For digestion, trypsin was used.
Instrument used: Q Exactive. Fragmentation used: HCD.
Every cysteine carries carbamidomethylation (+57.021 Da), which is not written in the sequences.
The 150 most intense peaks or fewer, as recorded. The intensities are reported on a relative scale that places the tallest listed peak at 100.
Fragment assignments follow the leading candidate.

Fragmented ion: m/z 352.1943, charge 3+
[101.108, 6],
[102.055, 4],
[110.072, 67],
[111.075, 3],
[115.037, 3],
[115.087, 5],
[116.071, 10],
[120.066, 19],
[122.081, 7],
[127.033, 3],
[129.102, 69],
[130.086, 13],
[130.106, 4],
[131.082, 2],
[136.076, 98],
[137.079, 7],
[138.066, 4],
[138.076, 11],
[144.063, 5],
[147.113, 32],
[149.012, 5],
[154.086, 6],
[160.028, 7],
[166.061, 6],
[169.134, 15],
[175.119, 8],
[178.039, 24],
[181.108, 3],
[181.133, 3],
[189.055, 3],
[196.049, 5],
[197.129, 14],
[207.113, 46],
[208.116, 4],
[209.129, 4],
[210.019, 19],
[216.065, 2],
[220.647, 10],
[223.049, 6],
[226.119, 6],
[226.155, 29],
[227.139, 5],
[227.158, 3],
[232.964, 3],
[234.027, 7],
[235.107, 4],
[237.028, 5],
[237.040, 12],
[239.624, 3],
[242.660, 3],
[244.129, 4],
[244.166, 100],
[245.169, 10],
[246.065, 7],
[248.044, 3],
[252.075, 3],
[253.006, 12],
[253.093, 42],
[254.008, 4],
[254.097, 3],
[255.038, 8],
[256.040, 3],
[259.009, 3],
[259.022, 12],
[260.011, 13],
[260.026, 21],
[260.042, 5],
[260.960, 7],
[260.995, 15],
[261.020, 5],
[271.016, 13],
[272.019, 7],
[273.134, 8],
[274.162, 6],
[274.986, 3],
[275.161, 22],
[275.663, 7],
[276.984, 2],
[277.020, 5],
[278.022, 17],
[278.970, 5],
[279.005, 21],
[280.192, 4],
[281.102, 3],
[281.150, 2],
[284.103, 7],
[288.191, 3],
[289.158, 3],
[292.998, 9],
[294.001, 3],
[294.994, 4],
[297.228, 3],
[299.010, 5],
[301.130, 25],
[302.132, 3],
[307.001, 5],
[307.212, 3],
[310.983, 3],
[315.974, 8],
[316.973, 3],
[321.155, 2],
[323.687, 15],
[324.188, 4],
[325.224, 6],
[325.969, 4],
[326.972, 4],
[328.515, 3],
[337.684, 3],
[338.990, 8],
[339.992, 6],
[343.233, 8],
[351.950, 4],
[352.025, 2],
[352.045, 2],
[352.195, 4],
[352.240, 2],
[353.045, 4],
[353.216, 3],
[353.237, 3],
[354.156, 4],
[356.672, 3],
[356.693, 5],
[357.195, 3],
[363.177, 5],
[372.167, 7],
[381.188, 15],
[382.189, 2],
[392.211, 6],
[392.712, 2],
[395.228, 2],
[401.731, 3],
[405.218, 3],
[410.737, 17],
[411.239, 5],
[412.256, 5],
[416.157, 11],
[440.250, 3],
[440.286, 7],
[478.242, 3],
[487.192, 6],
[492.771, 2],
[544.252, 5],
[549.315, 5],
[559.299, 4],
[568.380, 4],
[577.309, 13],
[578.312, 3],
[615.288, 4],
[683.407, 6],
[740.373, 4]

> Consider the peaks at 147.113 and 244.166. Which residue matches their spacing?
The spacing comes out at 97.053. That corresponds to proline (P), residue mass 97.053.

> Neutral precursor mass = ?
Taking the proton mass 1.00728 off the m/z and then multiplying by 3 gives 1053.561 Da.

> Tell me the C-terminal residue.
Lysine [K].

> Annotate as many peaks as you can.
147.113 y1; 244.166 y2; 343.233 y3; 440.286 y4; 220.647 y4++; 568.380 y5; 683.407 y6; 410.737 y7++; 274.162 y7+++; 328.515 y8+++; 235.107 b2; 372.167 b3; 487.192 b4; 615.288 b5; 356.672 b6++; 129.102 y1-H2O; 130.086 y1-NH3; 226.155 y2-H2O; 227.139 y2-NH3; 325.224 y3-H2O; 401.731 y7-H2O++; 354.156 b3-H2O; 207.113 a2; 352.195 precursor+++; 381.188 int HDK; 416.157 int YHD; 440.250 int DKPV; 478.242 int HDKP; 544.252 int YHDK; 101.108 imm K; 110.072 imm H; 136.076 imm Y; 111.075 imm H 13C; 130.106 y1-H2O 13C; 137.079 imm Y 13C; 208.116 a2 13C; 227.158 y2-H2O 13C; 245.169 y2 13C; 382.189 int HDK 13C; 411.239 y7++ 13C

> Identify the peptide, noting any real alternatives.
  AYHDKPVPK: very strong, 99%